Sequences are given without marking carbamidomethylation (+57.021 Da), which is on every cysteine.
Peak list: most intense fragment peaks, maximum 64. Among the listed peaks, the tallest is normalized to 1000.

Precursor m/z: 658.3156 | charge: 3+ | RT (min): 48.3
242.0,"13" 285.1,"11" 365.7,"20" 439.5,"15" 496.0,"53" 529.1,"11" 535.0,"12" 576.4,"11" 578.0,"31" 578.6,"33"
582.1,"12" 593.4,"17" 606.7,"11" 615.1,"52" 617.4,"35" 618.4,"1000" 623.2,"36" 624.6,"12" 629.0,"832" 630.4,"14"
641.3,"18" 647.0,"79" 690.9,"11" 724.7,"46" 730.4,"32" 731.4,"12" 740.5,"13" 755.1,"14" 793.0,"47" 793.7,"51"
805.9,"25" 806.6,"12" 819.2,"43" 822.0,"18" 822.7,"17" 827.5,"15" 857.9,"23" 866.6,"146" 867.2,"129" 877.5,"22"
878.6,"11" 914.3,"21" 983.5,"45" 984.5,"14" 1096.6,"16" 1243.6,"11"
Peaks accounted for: 730.4 y6, 724.7 y12(2+), 793.0 b13(2+), 731.4 y6 iso1
Best hit: QQLRDAE[+14.0157]EQMHGM[+15.9949]KNK - 20%; alternatively QQLRDAEE[+14.0157]QMHGM[+15.9949]KNK - 20%
The doubt is over which residue is modified.

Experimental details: Organism of origin: Homo sapiens. Conditions of this sample: genotype: G6PD site-specific acetyl-lysine K432; extract: in-gel trypsin digest of G6PD band. Cleavage enzyme: trypsin. Precursors were fragmented using CID; instrument: LTQ Orbitrap. Fragment m/z values are accurate only to about 0.5.